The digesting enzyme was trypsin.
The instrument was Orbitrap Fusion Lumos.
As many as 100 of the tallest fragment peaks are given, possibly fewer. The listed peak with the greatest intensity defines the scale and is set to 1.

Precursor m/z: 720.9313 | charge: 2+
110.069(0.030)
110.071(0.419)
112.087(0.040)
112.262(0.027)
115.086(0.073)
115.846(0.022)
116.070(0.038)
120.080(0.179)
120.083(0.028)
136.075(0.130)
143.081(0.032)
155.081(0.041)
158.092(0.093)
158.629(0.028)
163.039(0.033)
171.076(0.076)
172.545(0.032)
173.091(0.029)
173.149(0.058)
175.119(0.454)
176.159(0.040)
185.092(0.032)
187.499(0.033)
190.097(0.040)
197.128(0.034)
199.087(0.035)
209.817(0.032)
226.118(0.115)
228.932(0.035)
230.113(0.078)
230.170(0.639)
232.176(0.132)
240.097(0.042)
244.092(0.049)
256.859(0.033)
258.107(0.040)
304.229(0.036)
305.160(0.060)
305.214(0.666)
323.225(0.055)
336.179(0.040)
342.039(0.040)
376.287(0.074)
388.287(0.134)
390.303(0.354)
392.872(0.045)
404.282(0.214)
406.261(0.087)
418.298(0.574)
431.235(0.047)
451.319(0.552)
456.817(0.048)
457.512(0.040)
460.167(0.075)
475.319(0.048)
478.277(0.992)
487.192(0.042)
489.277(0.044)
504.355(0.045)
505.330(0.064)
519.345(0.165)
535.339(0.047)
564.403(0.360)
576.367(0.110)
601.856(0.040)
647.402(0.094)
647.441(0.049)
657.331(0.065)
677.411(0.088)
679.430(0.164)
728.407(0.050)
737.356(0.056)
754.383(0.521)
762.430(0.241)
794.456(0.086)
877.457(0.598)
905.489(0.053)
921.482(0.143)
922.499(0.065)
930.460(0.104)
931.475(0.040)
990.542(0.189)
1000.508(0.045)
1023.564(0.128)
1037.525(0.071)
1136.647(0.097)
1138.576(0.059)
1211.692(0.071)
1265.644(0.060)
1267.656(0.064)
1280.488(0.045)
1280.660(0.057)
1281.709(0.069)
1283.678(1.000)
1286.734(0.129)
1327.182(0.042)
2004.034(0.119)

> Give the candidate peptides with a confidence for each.
(tmtpro)-LTQDDIK(tmtpro) (confidence 0.99)

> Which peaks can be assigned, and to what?
mz,ion
451.319,y1
564.403,y2
679.430,y3
794.456,y4
1023.564,y6
418.298,b1
519.345,b2
647.402,b3
762.430,b4
877.457,b5
990.542,b6
905.489,y5-17
390.303,a1
460.167,internal TQDD
305.214,tag ion

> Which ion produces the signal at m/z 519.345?
Assignment for m/z 519.345: b2, i.e. the first 2 residues (LT), charge 1+.

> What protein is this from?
tRNA (adenine(58)-N(1))-methyltransferase non-catalytic subunit TRM6 (Trmt6, Q8CE96), residues 107 to 113.